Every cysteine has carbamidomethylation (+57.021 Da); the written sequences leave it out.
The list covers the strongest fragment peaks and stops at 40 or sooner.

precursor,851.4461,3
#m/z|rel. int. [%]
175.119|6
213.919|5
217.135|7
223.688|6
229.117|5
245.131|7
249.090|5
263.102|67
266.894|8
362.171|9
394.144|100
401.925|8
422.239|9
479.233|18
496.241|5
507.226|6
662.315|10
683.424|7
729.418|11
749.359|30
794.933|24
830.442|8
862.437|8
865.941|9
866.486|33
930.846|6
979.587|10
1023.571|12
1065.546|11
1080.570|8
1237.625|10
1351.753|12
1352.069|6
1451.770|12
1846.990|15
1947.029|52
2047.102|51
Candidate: FDMIVTVSAHTLEELHNVVIER
Reliability: firm, 99%
Modifications: none | Molecular formula: C113H182N30O35S | Theoretical neutral mass: 2551.3105 Da | Backbone bonds with an ion: 11 of 21 | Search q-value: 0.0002 | Protein match: Putative transcriptional regulator, AsnC family (NVIE_029960, A0A060HP53) | Position in protein: 102-123
Fragment matches:
175.119 y(1)
217.135 internal-MI-CO
245.131 internal-MI
263.102 b(2)
394.144 b(3)
479.233 a(4)
507.226 b(4)
729.418 y(6)
794.933 y(13)++
830.442 y(14)++
866.486 y(7)
979.587 y(8)
1023.571 y(18)++
1451.770 y(12)
1947.029 y(17)

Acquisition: Species of origin: Nitrososphaera viennensis EN76. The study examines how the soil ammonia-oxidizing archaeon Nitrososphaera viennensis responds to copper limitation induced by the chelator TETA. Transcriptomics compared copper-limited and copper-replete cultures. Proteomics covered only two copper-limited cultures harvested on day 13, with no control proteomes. Digested with trypsin. Spectrometer: Q Exactive Plus. Multiply charged fragments may be listed at their singly charged m/z, since the data were charge-deconvoluted.